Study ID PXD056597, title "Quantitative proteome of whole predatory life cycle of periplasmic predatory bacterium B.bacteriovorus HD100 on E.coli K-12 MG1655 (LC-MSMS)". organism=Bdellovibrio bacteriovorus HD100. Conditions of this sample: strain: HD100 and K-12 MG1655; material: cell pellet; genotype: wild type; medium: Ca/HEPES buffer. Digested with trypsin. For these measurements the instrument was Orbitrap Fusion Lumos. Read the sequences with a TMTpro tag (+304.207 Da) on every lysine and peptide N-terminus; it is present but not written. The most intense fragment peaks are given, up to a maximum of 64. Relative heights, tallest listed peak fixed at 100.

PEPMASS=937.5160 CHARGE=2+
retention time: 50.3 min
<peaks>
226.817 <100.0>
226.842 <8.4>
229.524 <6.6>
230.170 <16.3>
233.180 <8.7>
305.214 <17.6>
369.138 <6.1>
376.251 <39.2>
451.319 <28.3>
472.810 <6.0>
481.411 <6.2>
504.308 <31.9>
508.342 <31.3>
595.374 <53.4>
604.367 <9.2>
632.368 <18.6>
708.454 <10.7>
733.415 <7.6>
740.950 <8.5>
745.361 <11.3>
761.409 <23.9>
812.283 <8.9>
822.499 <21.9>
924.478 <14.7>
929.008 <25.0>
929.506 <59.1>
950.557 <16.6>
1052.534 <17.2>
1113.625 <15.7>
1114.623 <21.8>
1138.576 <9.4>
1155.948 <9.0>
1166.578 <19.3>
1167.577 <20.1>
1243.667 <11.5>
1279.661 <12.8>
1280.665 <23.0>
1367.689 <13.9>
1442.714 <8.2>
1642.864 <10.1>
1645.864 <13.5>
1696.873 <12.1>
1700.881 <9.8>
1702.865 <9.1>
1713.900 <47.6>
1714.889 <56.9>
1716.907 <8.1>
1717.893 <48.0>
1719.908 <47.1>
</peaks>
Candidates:
1) AQQEYQNLSGK (prob. 99%)
Mods: only the fixed ones
Molecular formula: C69[13C]14H134N18[15N]4O26
Error: -0.9 ppm
Share of listed intensity explained: 45%
Bond coverage: 10 of 10
Fragment matches:
305.214	whole tag
376.251	b1
451.319	y1
504.308	b2
508.342	y2
595.374	y3
604.367	a3
632.368	b3
708.454	y4
733.415	a4
761.409	b4
822.499	y5
924.478	b5
929.008	precursor-NH3^2
950.557	y6
1052.534	b6
1113.625	y7
1114.623	y7 iso1
1138.576	a7
1166.578	b7
1167.577	b7 iso1
1279.661	b8